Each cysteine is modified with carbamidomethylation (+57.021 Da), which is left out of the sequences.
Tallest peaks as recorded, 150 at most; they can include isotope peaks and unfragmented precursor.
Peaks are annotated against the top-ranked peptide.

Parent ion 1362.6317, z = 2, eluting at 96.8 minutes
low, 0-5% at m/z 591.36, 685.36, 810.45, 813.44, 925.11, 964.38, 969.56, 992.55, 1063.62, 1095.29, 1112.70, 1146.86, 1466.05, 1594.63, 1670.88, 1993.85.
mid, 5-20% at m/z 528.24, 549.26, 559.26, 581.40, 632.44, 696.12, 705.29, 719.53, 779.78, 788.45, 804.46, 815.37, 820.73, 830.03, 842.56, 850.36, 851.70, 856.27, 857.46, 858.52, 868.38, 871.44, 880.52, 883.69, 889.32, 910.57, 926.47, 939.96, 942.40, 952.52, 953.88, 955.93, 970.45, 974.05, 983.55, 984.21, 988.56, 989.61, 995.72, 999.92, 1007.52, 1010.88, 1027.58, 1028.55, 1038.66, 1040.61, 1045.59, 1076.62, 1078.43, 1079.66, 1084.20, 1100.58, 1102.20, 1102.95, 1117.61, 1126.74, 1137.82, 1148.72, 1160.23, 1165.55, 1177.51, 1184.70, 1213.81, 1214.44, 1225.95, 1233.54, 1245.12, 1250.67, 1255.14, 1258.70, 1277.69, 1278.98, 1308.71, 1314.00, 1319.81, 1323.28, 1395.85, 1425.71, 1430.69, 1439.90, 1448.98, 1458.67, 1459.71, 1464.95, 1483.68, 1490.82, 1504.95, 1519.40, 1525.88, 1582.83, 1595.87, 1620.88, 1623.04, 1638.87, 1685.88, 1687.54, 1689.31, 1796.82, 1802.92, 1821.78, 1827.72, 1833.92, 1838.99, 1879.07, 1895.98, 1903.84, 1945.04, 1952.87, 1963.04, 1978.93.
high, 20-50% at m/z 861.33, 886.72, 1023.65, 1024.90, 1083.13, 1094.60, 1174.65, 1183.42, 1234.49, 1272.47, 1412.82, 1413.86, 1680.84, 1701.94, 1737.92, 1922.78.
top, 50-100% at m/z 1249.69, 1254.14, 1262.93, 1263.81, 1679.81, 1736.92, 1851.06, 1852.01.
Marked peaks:
1262.93: y23++
1679.81: y14
1736.92: y15
1249.69: y10
1852.01: y16 isotope
1851.06: y16
1737.92: y15 isotope
1234.49: y22++
1680.84: y14 isotope
1272.47: b24++
1412.82: y11
1023.65: y8
1701.94: b17
1413.86: y11 isotope
1250.67: y10 isotope
1582.83: y13
1045.59: b11
1525.88: y12
1027.58: b11-H2O
1838.99: b18
988.56: b10
1895.98: b19
1879.07: b19-NH3
857.46: b9-NH3
989.61: b10 isotope
970.45: b10-H2O
1458.67: b15-NH3
858.52: b9-NH3 isotope
Match: SLGPNSCSANGPGLYLIHGPNLYCY
Match confidence: 99%
Mass error: +0.6 ppm
Share of listed intensity explained: 38%
Bond coverage: 13 of 24
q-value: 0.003
Protein: Hemopexin (HPX, P02790)
Position in protein: 412-436
Protein's organism: Homo sapiens
Observed mass: 2723.249 Da
Termini: one end was not made by the enzyme
Order taken from the database: S1-L2, P4-A9, P20-C24

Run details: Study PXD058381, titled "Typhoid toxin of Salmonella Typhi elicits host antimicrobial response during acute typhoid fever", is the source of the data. The sample under study is from Homo sapiens. Plasma proteomics of human participants challenged with wild-type toxigenic or toxin-negative Salmonella Typhi, compared with uninfected baseline samples. The study asks which host proteins are released in response to typhoid toxin during bacteraemia. The sample: material: blood plasma, immunodepleted of 14 abundant proteins. The protein sample was treated with trypsin for digestion. For these measurements the instrument was LTQ Orbitrap Elite and fragmentation was done by CID. Fragment tolerance: 0.5 m/z.